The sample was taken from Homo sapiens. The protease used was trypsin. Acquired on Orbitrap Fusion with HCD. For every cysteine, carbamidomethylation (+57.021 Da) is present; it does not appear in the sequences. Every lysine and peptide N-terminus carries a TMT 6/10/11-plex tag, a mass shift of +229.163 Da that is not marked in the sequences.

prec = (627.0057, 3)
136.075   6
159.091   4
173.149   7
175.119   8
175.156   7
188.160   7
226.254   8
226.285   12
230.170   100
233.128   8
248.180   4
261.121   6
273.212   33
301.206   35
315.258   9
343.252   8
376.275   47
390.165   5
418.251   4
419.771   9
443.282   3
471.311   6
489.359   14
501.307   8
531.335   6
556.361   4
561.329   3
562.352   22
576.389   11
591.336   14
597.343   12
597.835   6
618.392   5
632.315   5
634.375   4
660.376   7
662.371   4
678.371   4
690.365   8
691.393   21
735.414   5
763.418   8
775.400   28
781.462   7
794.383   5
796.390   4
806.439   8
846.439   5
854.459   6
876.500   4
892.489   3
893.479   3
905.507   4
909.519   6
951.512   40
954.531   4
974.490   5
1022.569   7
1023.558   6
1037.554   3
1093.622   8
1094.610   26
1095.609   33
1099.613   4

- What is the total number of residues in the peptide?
  The peptide is 13 residues long.

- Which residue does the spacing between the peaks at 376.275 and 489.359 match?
  The gap equals 113.084 and corresponds to leucine or isoleucine (L/I), which has a residue mass of 113.084.

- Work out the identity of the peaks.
  intact tag (230.170), y1+ (376.275), b2+ (418.251), y2+ (489.359), b3+ (531.335), y3+ (576.389), b4+ (660.376), b5+ (775.400), y5+ (806.439), b6+ (846.439), y6+ (905.507), b7+ (974.490)

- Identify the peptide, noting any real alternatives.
  TSLEDAQVDDSIK, probability 99%

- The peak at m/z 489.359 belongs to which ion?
  The peak at m/z 489.359 is y2+: the last 2 residues (IK), charge 1+.